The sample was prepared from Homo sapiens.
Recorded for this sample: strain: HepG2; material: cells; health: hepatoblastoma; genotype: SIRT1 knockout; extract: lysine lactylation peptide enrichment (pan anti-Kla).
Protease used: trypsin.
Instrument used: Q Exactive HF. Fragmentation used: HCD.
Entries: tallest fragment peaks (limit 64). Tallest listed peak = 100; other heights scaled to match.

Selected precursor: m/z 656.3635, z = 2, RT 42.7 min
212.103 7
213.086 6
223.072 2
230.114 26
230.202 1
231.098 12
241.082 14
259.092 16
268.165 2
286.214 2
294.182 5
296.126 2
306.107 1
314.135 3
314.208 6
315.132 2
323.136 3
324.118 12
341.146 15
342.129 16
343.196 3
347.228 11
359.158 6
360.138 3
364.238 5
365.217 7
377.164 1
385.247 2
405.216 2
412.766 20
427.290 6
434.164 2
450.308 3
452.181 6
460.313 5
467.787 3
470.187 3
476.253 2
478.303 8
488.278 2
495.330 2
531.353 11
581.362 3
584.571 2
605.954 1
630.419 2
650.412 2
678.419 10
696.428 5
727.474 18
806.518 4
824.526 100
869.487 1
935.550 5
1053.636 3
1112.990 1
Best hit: EETQPPVALK[+72.0211]K 70%
Annotated peaks:
y2: 347.23
y3: 460.31
y4: 531.35
y5: 630.42
y6: 727.47
y6++: 364.24
y7: 824.53
y7++: 412.77
y9: 1053.64
b2: 259.09
b3: 360.14
y8-NH3: 935.55
b2-H2O: 241.08
b3-H2O: 342.13
b4-H2O: 470.19
a2: 231.10
TQ-H2O internal: 212.10
TQ internal: 230.11
PVA internal: 268.17
LK[+72.0211]-CO internal: 286.21
PPV internal: 294.18
LK[+72.0211] internal: 314.21
ETQ-H2O internal: 341.15
ETQ internal: 359.16
PPVA internal: 365.22
ALK[+72.0211] internal: 385.25
PPVAL internal: 478.30
PVALK[+72.0211] internal: 581.36
PPVALK[+72.0211] internal: 678.42